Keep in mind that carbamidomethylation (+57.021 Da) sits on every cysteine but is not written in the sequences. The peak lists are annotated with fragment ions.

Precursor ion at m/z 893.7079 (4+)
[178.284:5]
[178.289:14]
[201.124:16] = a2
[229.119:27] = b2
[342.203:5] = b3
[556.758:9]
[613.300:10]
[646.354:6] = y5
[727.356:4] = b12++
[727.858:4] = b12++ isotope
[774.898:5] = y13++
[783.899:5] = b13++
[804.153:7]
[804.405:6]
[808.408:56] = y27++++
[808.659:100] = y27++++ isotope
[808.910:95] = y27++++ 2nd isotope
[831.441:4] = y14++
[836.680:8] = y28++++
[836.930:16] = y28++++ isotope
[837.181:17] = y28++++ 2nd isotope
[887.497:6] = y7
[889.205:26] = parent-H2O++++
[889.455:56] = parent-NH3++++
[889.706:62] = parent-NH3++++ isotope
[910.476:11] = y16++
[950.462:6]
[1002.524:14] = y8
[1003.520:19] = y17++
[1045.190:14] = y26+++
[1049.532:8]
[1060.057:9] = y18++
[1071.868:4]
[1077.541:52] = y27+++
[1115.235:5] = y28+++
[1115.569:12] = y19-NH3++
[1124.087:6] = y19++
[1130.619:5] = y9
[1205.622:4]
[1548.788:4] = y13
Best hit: EVLPPQHNCLHQLWSALSTTEKDQLEQITR
ID confidence: 0.90
Could also be: none close
Modifications: only the fixed ones
Molecular formula: C155H247N45O50S
Precursor mass error: +3.8 ppm
Explained intensity: 90%
Backbone bonds with an ion: 13 of 29
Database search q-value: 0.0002
Protein match: Transcriptional repressor MprA (mprA, P0ACS1)
Position in protein: 127-156
Species: Escherichia coli
Order not shown by the fragments: E1-V2, P5-H11, S15-A16, S18-E21, Q24-L25, E26-R30

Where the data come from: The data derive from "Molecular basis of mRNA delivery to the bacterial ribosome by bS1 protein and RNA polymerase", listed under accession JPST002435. The sample was prepared from Escherichia coli. enzyme=trypsin. Fragmentation: HCD; instrument: Orbitrap Fusion Lumos.